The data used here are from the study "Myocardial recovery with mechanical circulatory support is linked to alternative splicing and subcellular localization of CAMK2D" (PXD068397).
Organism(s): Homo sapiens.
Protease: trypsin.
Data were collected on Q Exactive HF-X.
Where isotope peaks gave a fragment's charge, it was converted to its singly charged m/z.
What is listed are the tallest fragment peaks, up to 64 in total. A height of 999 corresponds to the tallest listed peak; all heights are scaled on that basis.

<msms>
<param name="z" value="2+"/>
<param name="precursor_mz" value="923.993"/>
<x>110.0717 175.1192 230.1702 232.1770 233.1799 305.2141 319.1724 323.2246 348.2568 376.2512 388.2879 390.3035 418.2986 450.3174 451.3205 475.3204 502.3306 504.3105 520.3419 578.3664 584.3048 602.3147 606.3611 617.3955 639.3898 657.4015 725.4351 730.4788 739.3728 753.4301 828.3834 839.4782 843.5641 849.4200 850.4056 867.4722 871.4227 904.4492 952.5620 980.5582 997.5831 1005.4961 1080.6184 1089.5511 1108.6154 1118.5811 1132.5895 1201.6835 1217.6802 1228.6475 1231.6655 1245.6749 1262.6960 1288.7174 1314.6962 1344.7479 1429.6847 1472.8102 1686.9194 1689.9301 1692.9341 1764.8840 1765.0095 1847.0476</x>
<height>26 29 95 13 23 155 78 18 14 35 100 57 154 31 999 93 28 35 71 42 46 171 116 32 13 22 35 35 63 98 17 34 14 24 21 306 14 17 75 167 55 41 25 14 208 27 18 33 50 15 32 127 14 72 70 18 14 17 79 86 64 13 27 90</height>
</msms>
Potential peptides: {"[+304.2071]-LGMFNIQHC[+47.9847]K[+304.2071]": "90%"}
Modifications: a TMTpro tag on the N-terminus, trioxidation on C9 and a TMTpro tag on K10
Formula: C68[13C]14H133N17[15N]4O22S2
Explained intensity: 67%
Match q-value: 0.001
Protein's organism: Homo sapiens
Neutral mass: 1845.971 Da
Order taken from the database: none
Labelled peaks:
451.32	y1
602.31	y2
739.37	y3
1429.68	y9
418.30	b1
475.32	b2
606.36	b3
753.43	b4
867.47	b5
980.56	b6
1108.62	b7
1245.67	b8
584.30	y2-H2O
849.42	y4-H2O
850.41	y4-NH3
1228.65	b8-NH3
390.30	a1
578.37	a3
725.44	a4
839.48	a5
952.56	a6
1080.62	a7
1217.68	a8
110.07	imm. H
305.21	whole tag